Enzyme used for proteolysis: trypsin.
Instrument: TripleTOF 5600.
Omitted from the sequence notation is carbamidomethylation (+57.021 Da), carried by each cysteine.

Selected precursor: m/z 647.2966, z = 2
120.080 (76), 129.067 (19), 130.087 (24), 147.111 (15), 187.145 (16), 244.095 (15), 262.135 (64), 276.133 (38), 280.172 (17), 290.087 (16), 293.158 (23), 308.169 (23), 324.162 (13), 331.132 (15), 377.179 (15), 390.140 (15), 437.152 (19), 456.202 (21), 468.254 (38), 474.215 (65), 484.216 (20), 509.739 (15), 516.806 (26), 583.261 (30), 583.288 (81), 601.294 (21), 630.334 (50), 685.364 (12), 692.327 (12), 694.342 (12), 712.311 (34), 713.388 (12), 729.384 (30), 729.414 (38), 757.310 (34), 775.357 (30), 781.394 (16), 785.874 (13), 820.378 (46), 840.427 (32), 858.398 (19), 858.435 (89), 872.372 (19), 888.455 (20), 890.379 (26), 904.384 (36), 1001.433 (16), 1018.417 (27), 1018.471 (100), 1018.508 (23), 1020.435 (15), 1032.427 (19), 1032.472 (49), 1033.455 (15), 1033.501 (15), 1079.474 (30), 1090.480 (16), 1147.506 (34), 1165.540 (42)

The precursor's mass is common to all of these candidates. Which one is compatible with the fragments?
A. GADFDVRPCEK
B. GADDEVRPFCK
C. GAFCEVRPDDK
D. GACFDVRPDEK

Option: C; peptide: GAFCEVRPDDK. Matched b and y ions by option: 7 for A, 6 for B, 14 for C and 6 for D.

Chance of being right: 0.99
Fragment ions:
mz,ion
147.111,y1
262.135,y2
474.215,y4
729.384,y6
858.435,y7
1018.471,y8
509.739,y8^2
1165.540,y9
583.261,y9^2
129.067,b2
276.133,b3
820.378,b7
1032.472,b9
1147.506,b10
130.087,y1-17
456.202,y4-18
840.427,y7-18
1001.433,y8-17
437.152,int. FCE
468.254,int. VRPD
484.216,int. RPDD
120.080,imm F